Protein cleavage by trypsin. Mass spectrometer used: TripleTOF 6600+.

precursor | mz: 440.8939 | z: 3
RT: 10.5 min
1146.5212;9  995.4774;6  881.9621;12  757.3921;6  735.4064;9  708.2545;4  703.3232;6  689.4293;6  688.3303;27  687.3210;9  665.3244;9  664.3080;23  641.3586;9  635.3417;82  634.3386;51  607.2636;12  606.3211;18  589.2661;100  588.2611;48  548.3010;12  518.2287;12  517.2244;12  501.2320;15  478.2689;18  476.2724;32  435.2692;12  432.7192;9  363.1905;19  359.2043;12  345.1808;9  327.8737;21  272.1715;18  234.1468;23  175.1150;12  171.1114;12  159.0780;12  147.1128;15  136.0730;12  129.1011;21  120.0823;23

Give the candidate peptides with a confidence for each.
KTGDDAVSALESK
ID confidence: 99%

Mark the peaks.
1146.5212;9[unassigned]  995.4774;6[unassigned]  881.9621;12[unassigned]  757.3921;6[unassigned]  735.4064;9[unassigned]  708.2545;4[unassigned]  703.3232;6[unassigned]  689.4293;6[unassigned]  688.3303;27[unassigned]  687.3210;9[b7]  665.3244;9[unassigned]  664.3080;23[unassigned]  641.3586;9[unassigned]  635.3417;82[unassigned]  634.3386;51[y6]  607.2636;12[unassigned]  606.3211;18[unassigned]  589.2661;100[unassigned]  588.2611;48[b6]  548.3010;12[unassigned]  518.2287;12[unassigned]  517.2244;12[b5]  501.2320;15[unassigned]  478.2689;18[unassigned]  476.2724;32[y4]  435.2692;12[unassigned]  432.7192;9[unassigned]  363.1905;19[y3]  359.2043;12[unassigned]  345.1808;9[y3-H2O]  327.8737;21[unassigned]  272.1715;18[unassigned]  234.1468;23[y2]  175.1150;12[unassigned]  171.1114;12[unassigned]  159.0780;12[unassigned]  147.1128;15[y1]  136.0730;12[unassigned]  129.1011;21[y1-H2O]  120.0823;23[unassigned]

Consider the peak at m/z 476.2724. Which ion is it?
Peak at m/z 476.2724, assigned y4: the last 4 residues (LESK), charge 1+.

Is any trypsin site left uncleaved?
The sequence shows 1: after K1.

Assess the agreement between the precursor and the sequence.
The expected m/z is 440.8929, making the error +2.3 ppm.